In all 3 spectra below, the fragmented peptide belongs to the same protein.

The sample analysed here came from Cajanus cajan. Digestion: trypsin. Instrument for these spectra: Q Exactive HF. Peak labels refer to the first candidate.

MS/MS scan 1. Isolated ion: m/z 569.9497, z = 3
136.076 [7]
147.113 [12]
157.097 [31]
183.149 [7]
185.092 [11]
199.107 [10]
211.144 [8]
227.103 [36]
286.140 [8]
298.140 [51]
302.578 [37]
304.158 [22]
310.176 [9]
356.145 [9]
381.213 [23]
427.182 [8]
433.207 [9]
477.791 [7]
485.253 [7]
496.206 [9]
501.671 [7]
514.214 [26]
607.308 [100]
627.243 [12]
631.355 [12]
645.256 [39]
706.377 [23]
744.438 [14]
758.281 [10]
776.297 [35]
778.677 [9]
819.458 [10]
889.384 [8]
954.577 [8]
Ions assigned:
147.113  y1
310.176  y2
381.213  y3
607.308  y5
304.158  y5²⁺
706.377  y6
819.458  y7
185.092  b2
514.214  b5
645.256  b6
776.297  b7
889.384  b8
496.206  b5-H2O
627.243  b6-H2O
758.281  b7-H2O
157.097  a2
286.140  a3
199.107  int PE-CO
227.103  int PE
298.140  int PEA
356.145  int PEE
427.182  int PEEA
136.076  Y immonium
Proposed sequence: SPEEAMMILVPEAYK [almost certain]

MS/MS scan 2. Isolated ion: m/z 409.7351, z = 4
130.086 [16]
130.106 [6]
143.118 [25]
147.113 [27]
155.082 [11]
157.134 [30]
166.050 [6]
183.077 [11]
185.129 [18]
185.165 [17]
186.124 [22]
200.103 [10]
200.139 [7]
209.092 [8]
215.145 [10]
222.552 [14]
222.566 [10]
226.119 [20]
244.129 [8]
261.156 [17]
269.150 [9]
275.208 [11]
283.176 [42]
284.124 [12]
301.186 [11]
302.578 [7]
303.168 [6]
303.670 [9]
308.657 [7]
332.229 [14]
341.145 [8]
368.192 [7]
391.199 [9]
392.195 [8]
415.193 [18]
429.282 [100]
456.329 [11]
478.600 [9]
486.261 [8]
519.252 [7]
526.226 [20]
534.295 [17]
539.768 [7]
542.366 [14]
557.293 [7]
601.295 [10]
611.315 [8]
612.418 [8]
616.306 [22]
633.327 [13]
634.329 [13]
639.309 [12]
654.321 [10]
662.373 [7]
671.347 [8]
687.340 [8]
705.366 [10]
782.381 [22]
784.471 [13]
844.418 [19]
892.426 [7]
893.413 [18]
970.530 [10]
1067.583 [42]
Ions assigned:
147.113  y1
275.208  y2
332.229  y3
429.282  y4
215.145  y4²⁺
542.366  y5
784.471  y8
970.530  y10
1067.583  y11
534.295  y11²⁺
662.373  y14²⁺
185.129  b2
130.086  y1-NH3
157.134  a2
283.176  int KPG
284.124  int PGE
341.145  int PGEG
526.226  int PGEGGQ
Proposed sequence: IAQGAKPGEGGQLPGKK [almost certain]

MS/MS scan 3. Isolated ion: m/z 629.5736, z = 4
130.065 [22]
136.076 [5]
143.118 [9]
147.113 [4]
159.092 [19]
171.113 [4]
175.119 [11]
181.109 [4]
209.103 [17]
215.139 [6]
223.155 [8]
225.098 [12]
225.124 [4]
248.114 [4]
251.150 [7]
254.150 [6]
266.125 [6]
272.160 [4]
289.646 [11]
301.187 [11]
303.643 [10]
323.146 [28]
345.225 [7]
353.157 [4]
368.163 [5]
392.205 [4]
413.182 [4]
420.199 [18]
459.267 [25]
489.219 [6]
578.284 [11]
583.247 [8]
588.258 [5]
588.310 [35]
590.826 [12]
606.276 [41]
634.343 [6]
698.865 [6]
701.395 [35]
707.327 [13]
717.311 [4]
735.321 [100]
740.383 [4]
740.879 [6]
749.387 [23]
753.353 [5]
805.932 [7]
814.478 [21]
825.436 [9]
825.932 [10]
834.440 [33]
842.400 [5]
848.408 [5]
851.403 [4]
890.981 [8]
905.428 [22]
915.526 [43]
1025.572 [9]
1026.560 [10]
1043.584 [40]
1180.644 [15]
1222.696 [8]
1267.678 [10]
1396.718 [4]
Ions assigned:
175.119  y1
345.225  y3
459.267  y4
588.310  y5
701.395  y6
814.478  y7
915.526  y8
1043.584  y9
1180.644  y10
590.826  y10²⁺
1267.678  y11
634.343  y11²⁺
1396.718  y12
698.865  y12²⁺
749.387  y13²⁺
805.932  y14²⁺
834.440  y15²⁺
890.981  y16²⁺
209.103  b2
266.125  b3
323.146  b4
420.199  b5
606.276  b6
303.643  b6²⁺
735.321  b7
368.163  b7²⁺
848.408  b8
905.428  b9
851.403  b16²⁺
1025.572  y9-H2O
1026.560  y9-NH3
740.383  y13-H2O²⁺
740.879  y13-NH3²⁺
825.436  y15-H2O²⁺
825.932  y15-NH3²⁺
248.114  b3-H2O
717.311  b7-H2O
842.400  b16-H2O²⁺
181.109  a2
392.205  a5
578.284  a6
707.327  a7
143.118  int LG-CO
171.113  int LG
215.139  int LT
225.098  int SH
254.150  int GLT-H2O
272.160  int GLT
353.157  int SHQ
413.182  int PWE
159.092  W immonium
Proposed sequence: HAGGPWELGLTESHQTLIENGLR [almost certain]

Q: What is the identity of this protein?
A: glutamate synthase (ferredoxin) (KK1_032080, A0A151RUY7).